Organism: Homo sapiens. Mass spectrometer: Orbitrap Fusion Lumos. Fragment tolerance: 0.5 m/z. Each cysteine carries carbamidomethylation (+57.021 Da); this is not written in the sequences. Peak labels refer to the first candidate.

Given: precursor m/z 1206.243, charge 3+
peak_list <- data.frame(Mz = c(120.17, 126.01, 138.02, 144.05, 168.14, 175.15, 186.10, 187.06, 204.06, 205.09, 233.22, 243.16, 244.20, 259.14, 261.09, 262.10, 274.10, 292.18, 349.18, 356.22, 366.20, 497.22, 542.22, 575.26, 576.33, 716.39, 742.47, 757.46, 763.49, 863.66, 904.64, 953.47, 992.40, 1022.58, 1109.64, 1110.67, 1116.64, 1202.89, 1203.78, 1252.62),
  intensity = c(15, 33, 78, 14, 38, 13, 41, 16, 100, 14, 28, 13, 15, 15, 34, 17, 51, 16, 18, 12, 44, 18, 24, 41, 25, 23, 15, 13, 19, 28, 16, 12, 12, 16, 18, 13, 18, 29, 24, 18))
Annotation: none made
Hits: no reliable match